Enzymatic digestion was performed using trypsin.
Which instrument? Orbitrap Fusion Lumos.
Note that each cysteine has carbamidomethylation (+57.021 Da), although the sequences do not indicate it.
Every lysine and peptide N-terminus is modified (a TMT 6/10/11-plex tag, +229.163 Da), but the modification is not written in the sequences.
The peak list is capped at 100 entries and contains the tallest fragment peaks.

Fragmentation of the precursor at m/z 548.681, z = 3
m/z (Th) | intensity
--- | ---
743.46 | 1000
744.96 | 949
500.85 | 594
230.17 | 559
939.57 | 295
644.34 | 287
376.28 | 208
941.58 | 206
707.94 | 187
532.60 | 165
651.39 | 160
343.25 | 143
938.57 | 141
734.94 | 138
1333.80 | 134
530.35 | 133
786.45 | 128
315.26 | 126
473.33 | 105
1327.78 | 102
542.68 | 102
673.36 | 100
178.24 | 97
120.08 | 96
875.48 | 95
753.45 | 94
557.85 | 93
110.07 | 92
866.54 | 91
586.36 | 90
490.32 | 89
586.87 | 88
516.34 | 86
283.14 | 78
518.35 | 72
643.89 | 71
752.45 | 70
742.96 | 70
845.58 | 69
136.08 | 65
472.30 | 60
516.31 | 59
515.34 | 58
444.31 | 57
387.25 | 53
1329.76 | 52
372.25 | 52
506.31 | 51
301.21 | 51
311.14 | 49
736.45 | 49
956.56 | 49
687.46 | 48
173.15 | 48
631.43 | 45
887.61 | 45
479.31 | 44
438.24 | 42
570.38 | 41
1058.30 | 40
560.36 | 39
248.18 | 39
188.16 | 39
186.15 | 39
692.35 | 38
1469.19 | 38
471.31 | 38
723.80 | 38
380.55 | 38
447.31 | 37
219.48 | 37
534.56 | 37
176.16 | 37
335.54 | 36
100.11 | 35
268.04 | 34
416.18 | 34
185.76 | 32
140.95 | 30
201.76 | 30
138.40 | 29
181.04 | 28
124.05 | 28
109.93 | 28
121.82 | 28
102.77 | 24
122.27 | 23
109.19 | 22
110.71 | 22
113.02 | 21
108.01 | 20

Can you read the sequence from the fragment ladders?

With a charge of 3+, the precursor at m/z 548.681 amounts to 1643.021 Da as a neutral molecule.

Reading from the C-terminal end, the y series starts at water plus a proton (19.018):
y1 376.28: +357.26 = K(+229.16)
y2 473.33: +97.05 = P
y3 530.35: +57.02 = G
y4 887.61: +357.26 = K(+229.16)
From the end of the y ladder to the whole peptide (MH+): 756.42 = residues left unassigned

The b ladder begins at 1.007 (a proton) and is read from the N-terminus:
b1 343.25: +342.24 = L/I with the terminal +229.16
b2 472.30: +129.05 = E
b4 644.34: +172.04 = possibly D + G

Joining the ladders at b 644.34 and y 887.61: 113.09 = L/I

Sequence with mass gaps: LE{172.04}LKGPK. I and L are not distinguished.

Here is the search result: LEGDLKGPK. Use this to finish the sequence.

Gap 172.04 -> GD (172.048)
Calculated mass 1643.023 Da; observed 1643.021 Da.

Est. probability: 99%
Interpreted peaks: 376.28 -> y1 +K; 473.33 -> y2 +P; 530.35 -> y3 +G; 887.61 -> y4 +K; 444.31 -> y4++; 500.85 -> y5++ +L; 586.87 -> y7++ +GD; 651.39 -> y8++ +E; 343.25 -> b1 +L; 472.30 -> b2 +E; 644.34 -> b4 +GD; 557.85 -> b6++ +LK; 586.36 -> b7++ +G; 315.26 -> a1; 542.68 -> prec-H2O+++; 230.17 -> whole tag